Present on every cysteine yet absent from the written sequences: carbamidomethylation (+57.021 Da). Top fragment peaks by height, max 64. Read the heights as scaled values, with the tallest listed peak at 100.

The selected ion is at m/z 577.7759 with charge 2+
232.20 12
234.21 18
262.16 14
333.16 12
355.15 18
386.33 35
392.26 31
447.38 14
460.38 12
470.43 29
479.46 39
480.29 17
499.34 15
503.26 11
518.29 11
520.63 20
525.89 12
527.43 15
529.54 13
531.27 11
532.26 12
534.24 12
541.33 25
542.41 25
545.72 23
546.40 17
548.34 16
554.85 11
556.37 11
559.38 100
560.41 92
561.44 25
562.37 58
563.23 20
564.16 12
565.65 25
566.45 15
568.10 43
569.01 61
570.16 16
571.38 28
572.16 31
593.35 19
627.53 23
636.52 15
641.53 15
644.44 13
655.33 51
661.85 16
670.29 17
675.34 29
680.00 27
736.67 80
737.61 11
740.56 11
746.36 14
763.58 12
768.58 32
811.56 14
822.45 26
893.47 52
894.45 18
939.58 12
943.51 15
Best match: NFAM[Oxidation]IGLGCR - 99%
Mods: oxidation on M4; Elemental formula: C48H79N15O14S2; Calculated mass: 1153.5372 Da; Precursor error: +0.0 ppm; Protein: Ubiquitin-like modifier-activating enzyme 1 (UBA1, A0A9L0SGW6); Location: 446-455; Organism: Equus caballus; Precursor neutral mass: 1153.537 Da; Order not shown by the fragments: N1-F2, G6-L7, G8-R10
Peak labels: 392.26 [y(3)] | 562.37 [y(5)] | 675.34 [y(6)] | 822.45 [y(7)] | 893.47 [y(8)] | 447.38 [y(8)^2+] | 262.16 [b(2)] | 333.16 [b(3)] | 593.35 [b(5)] | 746.36 [b(7)-NH3] | 234.21 [a(2)] | 569.01 [precursor-H2O^2+] | 563.23 [y(5) iso1] | 894.45 [y(8) iso1]

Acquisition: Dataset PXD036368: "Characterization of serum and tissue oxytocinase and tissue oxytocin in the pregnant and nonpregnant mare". Species of origin: Equus caballus. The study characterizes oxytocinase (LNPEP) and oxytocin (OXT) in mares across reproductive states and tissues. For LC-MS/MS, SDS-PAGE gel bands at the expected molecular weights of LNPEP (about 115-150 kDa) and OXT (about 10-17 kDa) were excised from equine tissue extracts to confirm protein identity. Protein cleavage by trypsin. Instrument = Orbitrap Fusion. MS2 resolution: low (0.5 m/z tolerance).